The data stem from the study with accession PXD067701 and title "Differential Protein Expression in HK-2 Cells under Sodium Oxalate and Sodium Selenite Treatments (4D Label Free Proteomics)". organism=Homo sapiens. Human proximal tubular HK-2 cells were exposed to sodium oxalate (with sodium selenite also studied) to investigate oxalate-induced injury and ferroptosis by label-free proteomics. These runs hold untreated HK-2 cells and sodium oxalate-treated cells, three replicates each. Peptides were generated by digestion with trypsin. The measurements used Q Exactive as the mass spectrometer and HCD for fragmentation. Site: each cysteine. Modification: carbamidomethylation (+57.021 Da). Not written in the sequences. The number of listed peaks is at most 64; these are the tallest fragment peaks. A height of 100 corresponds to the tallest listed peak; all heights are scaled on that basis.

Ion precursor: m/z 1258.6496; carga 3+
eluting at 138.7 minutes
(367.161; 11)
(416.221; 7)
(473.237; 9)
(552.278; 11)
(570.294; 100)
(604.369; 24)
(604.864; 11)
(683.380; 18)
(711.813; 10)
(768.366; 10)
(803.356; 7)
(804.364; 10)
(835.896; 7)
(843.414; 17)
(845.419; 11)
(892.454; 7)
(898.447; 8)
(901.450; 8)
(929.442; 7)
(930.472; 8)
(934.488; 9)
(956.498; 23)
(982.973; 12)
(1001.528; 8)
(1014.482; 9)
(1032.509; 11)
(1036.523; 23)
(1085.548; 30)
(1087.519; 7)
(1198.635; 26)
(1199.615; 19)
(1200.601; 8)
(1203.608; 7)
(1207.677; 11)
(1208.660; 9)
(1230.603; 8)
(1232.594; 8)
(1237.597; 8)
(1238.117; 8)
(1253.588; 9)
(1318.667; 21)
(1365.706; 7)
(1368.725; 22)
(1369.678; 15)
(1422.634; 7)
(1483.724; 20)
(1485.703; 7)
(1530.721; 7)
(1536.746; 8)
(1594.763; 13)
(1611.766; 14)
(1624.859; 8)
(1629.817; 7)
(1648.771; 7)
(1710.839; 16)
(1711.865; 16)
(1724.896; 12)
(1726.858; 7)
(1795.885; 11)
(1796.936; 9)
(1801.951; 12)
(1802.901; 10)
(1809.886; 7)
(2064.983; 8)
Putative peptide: LGQGDYVFRPGQPDASIYVVQDGLLELCLPGPDGK (confidence 0.90)
Formula: C169H261N43O53S | Theoretical neutral mass: 3772.8771 Da | Mass error: +13.2 ppm | Taxon: Homo sapiens
Fragment ions: {"y6": 570.294, "y10": 1085.548, "y11": 1198.635, "y9": 956.498, "b9": 1036.523, "y13": 1368.725, "b12": 1318.667, "y14": 1483.724, "y7": 683.380, "y8": 843.414, "y16": 1710.839, "y26 2+": 1369.678, "y15-NH3": 1594.763, "b18 2+": 982.973, "y6-H2O": 552.278, "PGPD internal": 367.161, "b19 2+": 1032.509, "y5": 473.237, "b17 2+": 901.450, "y4": 416.221, "b14": 1530.721, "b17-H2O 2+": 892.454, "b16-H2O 2+": 835.896, "b22 2+": 1203.608}